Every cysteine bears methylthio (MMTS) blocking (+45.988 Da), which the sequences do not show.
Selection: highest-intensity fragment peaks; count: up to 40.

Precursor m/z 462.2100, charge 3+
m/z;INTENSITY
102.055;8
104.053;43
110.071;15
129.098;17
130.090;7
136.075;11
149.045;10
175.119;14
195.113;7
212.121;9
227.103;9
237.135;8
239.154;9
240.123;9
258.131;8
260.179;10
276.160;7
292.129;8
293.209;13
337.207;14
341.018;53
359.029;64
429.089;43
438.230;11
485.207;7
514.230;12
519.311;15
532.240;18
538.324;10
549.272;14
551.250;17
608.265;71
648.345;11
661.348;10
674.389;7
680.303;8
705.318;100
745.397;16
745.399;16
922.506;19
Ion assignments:
y1: 175.119
y5: 551.250
y6: 608.265
y7: 705.318
b4: 549.272
b5: 680.303
b4-NH3: 532.240
imm(E): 102.055
imm(M): 104.053
imm(Y): 136.075
Best match: KEYQMPGGCVAR, high, 90%
Chemical formula: C57H93N17O17S3; Monoisotopic mass: 1383.6097 Da; Precursor error: -1.1 ppm; Bond coverage: 5 of 11; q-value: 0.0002; Neutral mass: 1383.608 Da

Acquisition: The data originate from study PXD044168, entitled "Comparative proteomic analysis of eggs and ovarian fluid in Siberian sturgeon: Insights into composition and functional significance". Species of origin: Acipenser baerii. Proteolytic enzyme: trypsin. The data come from Orbitrap Exploris 480.